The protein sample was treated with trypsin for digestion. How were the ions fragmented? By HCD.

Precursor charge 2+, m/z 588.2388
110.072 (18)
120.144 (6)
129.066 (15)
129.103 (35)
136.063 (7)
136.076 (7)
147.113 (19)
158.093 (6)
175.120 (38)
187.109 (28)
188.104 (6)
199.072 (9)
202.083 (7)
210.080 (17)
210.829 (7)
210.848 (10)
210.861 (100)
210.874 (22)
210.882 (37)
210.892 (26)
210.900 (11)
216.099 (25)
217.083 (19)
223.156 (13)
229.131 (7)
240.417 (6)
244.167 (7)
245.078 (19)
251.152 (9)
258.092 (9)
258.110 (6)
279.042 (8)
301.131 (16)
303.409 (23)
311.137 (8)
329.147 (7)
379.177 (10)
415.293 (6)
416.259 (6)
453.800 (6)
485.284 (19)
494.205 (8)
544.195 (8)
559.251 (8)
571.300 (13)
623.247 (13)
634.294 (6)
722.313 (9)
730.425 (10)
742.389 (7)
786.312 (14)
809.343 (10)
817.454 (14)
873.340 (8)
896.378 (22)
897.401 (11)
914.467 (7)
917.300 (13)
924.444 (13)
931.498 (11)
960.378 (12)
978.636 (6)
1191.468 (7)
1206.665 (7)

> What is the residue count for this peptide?
10 amino acid residues.

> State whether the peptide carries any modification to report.
Yes, modified as follows: oxidation on M8.

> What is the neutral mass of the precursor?
1174.463 Da, i.e. (m/z − 1.00728) × 2.

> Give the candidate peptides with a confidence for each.
TNSSYEDM[+15.9949]GR
Confidence: 99%

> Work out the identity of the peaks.
  175.120 y1
  216.099 b2
  896.378 y8-CH4SO
  786.312 y6
  623.247 y5
  960.378 y8
  809.343 y7-CH4SO
  379.177 y3
  722.313 y6-CH4SO
  199.072 b2-NH3
  494.205 y4
  559.251 y5-CH4SO
  873.340 y7
  136.076 immonium Y
  158.093 y1-NH3
  188.104 a2